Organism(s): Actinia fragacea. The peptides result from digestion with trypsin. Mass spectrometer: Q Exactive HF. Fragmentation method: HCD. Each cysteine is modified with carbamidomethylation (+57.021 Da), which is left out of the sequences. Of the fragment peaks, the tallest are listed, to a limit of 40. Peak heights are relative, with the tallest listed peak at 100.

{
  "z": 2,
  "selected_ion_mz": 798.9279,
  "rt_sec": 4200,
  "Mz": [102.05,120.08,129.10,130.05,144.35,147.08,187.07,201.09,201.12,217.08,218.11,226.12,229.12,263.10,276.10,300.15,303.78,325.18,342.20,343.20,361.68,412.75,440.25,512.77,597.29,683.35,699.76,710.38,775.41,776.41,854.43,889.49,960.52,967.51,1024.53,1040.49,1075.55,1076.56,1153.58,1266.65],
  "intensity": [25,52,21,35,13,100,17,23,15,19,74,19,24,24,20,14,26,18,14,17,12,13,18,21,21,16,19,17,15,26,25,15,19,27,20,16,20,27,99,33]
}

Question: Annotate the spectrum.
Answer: y1 +Q (147.08), y2 +A (218.11), b3 +IPN (325.18), b7 (710.38), b9 +SG (854.43), b10 +I (967.51), b11 +G (1024.53), b12 +E (1153.58), b13 +I (1266.65), y1-NH3 (130.05), y2-NH3 (201.09), GE internal (187.07), IGE internal (300.15), PNNTAV internal (597.29), E immonium (102.05)

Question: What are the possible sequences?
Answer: IPNNTAVSGIGEILAQ
Chance of being right: 0.99

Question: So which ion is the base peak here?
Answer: mz=147.08; ion=y1; description=the last residue (Q), charge 1+

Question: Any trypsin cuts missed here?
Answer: Count: 0.

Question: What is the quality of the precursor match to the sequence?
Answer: Since the calculated m/z is 798.9332, the error works out to -6.7 ppm.

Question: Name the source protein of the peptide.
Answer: Glutathione synthetase (LOC116300109, A0A6P8IDZ1, Actinia tenebrosa), residues 200 to 215.